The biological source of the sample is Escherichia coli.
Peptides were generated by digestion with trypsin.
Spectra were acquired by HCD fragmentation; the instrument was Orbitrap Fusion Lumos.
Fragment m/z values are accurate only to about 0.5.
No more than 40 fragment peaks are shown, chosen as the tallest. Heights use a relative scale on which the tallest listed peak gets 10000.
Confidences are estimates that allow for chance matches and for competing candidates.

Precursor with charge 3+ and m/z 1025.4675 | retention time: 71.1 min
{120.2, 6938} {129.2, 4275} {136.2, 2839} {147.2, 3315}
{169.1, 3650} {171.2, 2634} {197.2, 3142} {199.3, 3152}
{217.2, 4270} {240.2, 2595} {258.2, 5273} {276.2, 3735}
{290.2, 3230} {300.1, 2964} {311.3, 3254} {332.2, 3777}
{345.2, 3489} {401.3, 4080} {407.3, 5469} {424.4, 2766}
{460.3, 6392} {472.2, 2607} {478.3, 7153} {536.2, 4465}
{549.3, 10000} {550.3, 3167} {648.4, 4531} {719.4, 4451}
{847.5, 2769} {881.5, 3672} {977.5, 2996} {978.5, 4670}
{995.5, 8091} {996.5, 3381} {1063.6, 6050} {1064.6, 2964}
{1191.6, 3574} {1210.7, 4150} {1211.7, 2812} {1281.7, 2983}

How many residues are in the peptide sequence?
29 residues.

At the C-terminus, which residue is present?
Lysine, i.e. K.

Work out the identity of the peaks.
147.2 y1; 276.2 y2; 407.3 y3; 478.3 y4; 549.3 y5; 648.4 y6; 719.4 y7; 847.5 y8; 424.4 y8(2+); 1063.6 y10; 1210.7 y11; 1281.7 y12; 290.2 b3; 536.2 b5; 881.5 b8; 995.5 b9; 1191.6 b11; 129.2 y1-H2O; 171.2 b2-H2O; 977.5 b9-H2O; 120.2 immonium F; 550.3 y5+i; 996.5 b9+i; 1211.7 y11+i

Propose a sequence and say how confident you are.
MGTMDPTFNPVITDDSAAFSEQAVAAMEK
Reliability: secure, 99%

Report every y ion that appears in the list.
y1, y2, y3, y4, y5, y6, y7, y8, y10, y11 and y12.